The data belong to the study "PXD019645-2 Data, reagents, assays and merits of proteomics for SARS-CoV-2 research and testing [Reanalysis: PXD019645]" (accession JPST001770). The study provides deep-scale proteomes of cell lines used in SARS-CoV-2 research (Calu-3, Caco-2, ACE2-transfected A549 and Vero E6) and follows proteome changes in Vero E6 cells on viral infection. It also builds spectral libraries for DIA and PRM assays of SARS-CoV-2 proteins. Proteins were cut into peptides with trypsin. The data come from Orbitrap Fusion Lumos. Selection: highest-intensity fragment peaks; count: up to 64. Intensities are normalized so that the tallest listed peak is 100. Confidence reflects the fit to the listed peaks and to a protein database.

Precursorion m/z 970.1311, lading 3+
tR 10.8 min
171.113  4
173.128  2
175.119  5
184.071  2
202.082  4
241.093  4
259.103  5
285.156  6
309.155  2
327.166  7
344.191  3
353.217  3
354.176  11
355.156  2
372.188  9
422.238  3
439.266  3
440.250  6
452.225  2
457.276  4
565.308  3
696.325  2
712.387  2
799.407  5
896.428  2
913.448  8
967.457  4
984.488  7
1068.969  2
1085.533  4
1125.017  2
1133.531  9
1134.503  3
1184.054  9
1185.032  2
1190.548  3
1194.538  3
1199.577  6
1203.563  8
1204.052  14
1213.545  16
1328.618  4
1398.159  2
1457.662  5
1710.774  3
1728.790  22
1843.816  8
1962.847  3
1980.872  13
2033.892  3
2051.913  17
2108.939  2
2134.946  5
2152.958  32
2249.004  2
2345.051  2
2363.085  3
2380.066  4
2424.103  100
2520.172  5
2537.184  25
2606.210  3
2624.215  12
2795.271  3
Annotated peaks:
2424.103: y21
2152.958: y18
2537.184: y22
1728.790: y14
2051.913: y17
1204.052: y21-NH3^2+
1980.872: y16
2624.215: y23
354.176: b4-H2O
1133.531: y19^2+
1184.054: y20^2+
372.188: b4
913.448: y7
1203.563: y21-H2O^2+
1843.816: y15
984.488: y8
285.156: b3
1199.577: y10
2134.946: y18-H2O
175.119: y1
799.407: y6
1457.662: y12
2520.172: y22-NH3
259.103: internal GNS
241.093: internal GNS-H2O
967.457: y8-NH3
171.113: b2
202.082: internal NS
1328.618: y11
1085.533: y9
2795.271: y25
2606.210: y23-H2O
344.191: a4
565.308: y4
1710.774: y14-H2O
1962.847: y16-H2O
2033.892: y17-H2O
452.225: y3
355.156: b4-NH3
184.071: internal NS-H2O
2249.004: y19-NH3
896.428: y7-NH3
1125.017: y19-NH3^2+
1398.159: y25^2+
What it could be: {"LGNSIGTLTAHDRDEENTANSFLNYR": "99%"}
Formula: C122H190N38O45
Calculated mass: 2907.3747 Da
Mass error: -1.1 ppm
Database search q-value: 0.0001
Precursor neutral mass: 2907.371 Da
Residues whose order the peaks leave open: R13-D14, S21-F22, N24-Y25